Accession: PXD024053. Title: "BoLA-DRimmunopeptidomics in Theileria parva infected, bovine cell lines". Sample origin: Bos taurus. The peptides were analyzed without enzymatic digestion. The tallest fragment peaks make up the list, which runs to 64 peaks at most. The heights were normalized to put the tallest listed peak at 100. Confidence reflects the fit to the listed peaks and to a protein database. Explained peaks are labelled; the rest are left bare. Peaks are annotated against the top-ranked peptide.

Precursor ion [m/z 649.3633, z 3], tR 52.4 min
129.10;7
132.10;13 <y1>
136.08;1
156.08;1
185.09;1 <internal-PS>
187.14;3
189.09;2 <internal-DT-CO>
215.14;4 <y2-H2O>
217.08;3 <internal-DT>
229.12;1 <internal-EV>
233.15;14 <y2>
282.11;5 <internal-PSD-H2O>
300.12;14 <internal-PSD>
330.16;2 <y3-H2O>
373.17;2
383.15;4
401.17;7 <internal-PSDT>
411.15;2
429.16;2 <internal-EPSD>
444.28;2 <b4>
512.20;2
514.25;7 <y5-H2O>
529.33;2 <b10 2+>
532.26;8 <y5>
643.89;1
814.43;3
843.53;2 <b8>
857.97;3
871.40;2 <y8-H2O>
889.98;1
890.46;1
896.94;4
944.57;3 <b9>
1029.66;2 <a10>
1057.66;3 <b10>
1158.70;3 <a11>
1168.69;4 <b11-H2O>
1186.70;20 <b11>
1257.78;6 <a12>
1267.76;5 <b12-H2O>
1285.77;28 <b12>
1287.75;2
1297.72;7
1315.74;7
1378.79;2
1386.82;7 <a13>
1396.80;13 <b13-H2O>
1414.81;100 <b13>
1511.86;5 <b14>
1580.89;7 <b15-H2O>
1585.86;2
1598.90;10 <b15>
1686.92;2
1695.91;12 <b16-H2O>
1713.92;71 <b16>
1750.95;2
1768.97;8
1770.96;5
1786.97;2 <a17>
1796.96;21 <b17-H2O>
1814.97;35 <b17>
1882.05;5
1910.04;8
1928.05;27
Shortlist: {"KTLTGKTITLEVEPSDTI": "almost certain, 99%"}
Modified residues: none
Elemental formula: C85H148N20O31
Monoisotopic mass: 1945.0619 Da
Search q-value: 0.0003
Neutral mass: 1945.068 Da
Order not fixed by the main ion series: K1-T4, G5-I8